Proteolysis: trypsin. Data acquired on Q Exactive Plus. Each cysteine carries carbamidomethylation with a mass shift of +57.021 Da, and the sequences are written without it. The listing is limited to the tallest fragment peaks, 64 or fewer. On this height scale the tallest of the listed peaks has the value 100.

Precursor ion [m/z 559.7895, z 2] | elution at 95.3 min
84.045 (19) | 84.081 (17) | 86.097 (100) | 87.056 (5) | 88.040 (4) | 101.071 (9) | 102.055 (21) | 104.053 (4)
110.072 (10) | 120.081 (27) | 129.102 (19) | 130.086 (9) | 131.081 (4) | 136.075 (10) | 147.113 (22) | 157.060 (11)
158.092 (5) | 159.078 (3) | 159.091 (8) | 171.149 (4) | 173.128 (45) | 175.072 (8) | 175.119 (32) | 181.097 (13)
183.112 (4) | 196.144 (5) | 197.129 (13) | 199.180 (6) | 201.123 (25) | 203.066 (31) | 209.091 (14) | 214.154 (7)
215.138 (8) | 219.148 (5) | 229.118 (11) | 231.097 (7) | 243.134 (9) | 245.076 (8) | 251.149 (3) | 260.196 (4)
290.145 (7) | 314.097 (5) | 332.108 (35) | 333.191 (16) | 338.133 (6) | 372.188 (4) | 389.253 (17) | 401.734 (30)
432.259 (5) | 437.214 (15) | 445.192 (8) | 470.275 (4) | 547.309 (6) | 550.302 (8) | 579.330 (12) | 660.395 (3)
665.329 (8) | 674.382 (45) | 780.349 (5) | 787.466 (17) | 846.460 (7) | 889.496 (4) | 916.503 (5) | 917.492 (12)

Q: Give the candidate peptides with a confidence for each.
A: SDELLGDLTR
Conf.: almost certain, 99%
Competing matches: none

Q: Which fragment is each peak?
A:
| m/z | ion |
|---|---|
| 175.12 | y1 |
| 389.25 | y3 |
| 674.38 | y6 |
| 787.47 | y7 |
| 916.50 | y8 |
| 203.07 | b2 |
| 332.11 | b3 |
| 445.19 | b4 |
| 158.09 | y1-NH3 |
| 314.10 | b3-H2O |
| 175.07 | a2 |
| 84.05 | imm E-H2O |
| 86.10 | imm L/I |
| 88.04 | imm D |
| 102.06 | imm E |

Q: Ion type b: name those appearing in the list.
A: b2, b3 and b4.

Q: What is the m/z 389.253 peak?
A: The signal at m/z 389.253 is annotated y3: the last 3 residues (LTR), charge 1+.

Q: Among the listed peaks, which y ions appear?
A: y1, y3, y6, y7 and y8.